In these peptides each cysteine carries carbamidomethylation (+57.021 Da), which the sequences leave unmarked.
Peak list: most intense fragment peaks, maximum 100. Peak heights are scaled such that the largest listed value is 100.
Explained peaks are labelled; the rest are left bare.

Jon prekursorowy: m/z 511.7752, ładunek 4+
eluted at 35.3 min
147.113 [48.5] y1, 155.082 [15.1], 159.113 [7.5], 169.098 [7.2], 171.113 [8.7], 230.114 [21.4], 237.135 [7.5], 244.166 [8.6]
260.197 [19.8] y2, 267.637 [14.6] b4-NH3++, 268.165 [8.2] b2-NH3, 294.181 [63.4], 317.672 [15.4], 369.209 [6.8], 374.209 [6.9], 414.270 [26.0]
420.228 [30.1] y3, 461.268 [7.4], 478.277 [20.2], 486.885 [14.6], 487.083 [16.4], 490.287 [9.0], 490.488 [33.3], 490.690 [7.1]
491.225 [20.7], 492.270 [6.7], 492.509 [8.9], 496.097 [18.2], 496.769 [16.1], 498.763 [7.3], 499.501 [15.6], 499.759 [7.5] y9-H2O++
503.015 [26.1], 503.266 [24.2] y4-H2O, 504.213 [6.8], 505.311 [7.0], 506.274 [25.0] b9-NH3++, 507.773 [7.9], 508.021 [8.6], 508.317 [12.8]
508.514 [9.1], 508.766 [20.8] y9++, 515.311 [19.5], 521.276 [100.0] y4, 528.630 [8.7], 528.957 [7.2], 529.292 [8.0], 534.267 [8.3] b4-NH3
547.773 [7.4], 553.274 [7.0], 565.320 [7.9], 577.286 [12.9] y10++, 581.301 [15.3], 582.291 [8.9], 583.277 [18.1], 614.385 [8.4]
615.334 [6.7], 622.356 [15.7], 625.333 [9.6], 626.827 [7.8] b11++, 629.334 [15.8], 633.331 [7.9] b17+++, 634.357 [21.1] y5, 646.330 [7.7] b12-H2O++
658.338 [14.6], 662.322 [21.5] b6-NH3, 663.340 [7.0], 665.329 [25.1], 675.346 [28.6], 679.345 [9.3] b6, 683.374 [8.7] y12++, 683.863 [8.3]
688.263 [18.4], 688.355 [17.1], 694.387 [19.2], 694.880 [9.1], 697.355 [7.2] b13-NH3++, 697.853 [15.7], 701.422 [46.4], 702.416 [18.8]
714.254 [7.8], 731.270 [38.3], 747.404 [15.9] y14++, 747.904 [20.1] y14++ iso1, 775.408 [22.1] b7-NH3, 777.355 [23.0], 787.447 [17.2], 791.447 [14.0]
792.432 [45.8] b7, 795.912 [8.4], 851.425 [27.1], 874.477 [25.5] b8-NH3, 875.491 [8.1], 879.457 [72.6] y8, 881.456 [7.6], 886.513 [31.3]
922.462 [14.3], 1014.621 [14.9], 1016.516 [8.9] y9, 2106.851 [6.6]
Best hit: [Carbamyl]-KIEHGALVHHSGTITCLK 0.99
Modified residues: carbamylation on the N-terminus | Precursor mass error: +1.6 ppm | Bonds covered: 12 of 17 | Organism: Homo sapiens | Measured neutral mass: 2043.072 Da | Order not shown by the fragments: K1-H4, G5-A6, G12-T13

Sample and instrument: Organism of origin: Homo sapiens. Conditions of this sample: strain: U2OS; treatment: hydroxyurea; time: 2 h; extract: His10-SUMO-2 conjugate purification (denaturing). The protease used was trypsin. Fragmentation type: HCD.